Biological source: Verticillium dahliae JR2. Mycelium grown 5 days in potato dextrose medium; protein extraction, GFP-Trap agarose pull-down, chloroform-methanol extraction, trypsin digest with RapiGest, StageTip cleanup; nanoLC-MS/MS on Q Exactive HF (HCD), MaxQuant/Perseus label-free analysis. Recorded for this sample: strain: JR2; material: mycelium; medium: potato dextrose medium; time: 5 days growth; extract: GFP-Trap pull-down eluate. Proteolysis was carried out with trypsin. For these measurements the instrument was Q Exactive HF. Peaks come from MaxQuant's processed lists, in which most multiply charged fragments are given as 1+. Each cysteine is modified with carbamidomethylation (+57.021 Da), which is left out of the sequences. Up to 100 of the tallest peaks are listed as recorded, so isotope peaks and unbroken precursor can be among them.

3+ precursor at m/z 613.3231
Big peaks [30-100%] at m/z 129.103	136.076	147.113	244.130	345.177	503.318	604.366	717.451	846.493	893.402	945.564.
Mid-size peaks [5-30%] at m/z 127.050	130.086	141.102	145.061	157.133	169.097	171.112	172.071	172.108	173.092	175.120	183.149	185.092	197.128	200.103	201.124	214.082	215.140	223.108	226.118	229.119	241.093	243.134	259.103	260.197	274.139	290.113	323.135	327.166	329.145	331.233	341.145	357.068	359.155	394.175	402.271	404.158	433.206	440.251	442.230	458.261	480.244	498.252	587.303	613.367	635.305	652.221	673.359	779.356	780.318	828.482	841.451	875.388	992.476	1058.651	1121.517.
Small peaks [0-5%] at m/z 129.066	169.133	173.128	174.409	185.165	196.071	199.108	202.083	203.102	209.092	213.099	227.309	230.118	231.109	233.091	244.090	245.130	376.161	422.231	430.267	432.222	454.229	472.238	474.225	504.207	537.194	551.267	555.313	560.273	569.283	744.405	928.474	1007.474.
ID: GGGSYDDKIVEITTAAIK - 99%
Mods: none
Matched intensity: 72%
Backbone bonds with an ion: 14 of 17
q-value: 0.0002
Source protein: NADP-dependent oxidoreductase domain-containing protein (BJF96_g247, A0A2J8CH01)
Species: Verticillium dahliae
Residues whose order the peaks leave open: Y5-D6
Fragment matches:
| m/z | ion |
|---|---|
| 147.113 | y1 |
| 260.197 | y2 |
| 331.233 | y3 |
| 402.271 | y4 |
| 503.318 | y5 |
| 604.366 | y6 |
| 717.451 | y7 |
| 846.493 | y8 |
| 945.564 | y9 |
| 1058.651 | y10 |
| 172.071 | b3 |
| 259.103 | b4 |
| 537.194 | b6 |
| 652.221 | b7 |
| 780.318 | b8 |
| 893.402 | b9 |
| 992.476 | b10 |
| 1121.517 | b11 |
| 129.103 | y1-H2O |
| 130.086 | y1-NH3 |
| 828.482 | y8-H2O |
| 241.093 | b4-H2O |
| 404.158 | b5-H2O |
| 875.388 | b9-H2O |
| 231.109 | a4 |
| 127.050 | int. GS-H2O |
| 145.061 | int. GS |
| 173.092 | int. TA |
| 185.092 | int. TT-H2O |
| 197.128 | int. IT-H2O |
| 201.124 | int. VE-CO |
| 202.083 | int. GGS |
| 203.102 | int. TT |
| 215.140 | int. IT |
| 229.119 | int. VE |
| 243.134 | int. EI |
| 244.130 | int. DK |
| 274.139 | int. TTA |
| 345.177 | int. TTAA |
| 359.155 | int. DDK |
| 472.238 | int. DDKI |
| 136.076 | Y immonium |
| 245.130 | int. DK 13C |